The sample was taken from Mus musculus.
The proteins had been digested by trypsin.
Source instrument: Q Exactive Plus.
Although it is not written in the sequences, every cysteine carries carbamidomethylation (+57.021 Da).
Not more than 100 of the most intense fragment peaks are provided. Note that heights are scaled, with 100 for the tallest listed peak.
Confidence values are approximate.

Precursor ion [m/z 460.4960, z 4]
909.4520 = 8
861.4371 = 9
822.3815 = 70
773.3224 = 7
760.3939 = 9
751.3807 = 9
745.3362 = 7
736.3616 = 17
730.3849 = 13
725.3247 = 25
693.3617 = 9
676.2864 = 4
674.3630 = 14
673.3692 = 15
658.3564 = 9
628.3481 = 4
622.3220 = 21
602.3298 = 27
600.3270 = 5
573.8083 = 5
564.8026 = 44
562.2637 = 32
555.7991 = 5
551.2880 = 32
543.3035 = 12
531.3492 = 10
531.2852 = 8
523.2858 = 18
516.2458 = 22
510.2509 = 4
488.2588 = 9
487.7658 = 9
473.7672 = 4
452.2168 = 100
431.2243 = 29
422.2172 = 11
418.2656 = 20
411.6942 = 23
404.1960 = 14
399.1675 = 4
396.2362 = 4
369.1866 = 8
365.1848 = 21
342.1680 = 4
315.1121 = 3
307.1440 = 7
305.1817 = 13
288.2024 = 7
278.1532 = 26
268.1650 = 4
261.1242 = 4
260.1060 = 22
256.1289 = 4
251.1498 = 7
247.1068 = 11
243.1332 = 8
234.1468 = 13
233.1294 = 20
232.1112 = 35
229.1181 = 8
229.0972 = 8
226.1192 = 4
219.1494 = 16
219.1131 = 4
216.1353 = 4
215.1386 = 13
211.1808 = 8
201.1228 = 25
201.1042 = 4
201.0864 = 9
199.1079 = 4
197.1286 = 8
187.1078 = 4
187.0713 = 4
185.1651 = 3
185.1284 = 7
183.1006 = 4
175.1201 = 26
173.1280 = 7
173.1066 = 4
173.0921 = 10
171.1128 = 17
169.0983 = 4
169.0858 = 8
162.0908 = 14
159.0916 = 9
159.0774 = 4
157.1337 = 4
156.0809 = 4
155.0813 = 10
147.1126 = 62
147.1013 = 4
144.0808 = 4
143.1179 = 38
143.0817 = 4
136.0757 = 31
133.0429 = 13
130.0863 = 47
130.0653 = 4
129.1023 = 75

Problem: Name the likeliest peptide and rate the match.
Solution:
1. CVIHIHTLATAAVSSMK (confidence 0.99)

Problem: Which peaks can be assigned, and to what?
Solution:
452.2168 → y4
129.1023 → y1-H2O
147.1126 → y1
130.0863 → y1-NH3
564.8026 → b10-H2O 2+
232.1112 → a2
551.2880 → y5
431.2243 → b7 2+
278.1532 → y2
260.1060 → b2
622.3220 → y6
365.1848 → y3
523.2858 → b9 2+
133.0429 → a1
422.2172 → b7-H2O 2+
487.7658 → b8 2+
760.3939 → b6
861.4371 → b7
693.3617 → y7
531.2852 → y11-H2O 2+
573.8083 → b10 2+
600.3270 → b11-H2O 2+
261.1242 → y2-NH3
510.2509 → b4

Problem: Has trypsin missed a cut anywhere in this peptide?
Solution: No missed sites.

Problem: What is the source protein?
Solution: Gamma-adducin (Add3, Q9QYB5), residues 228 to 244.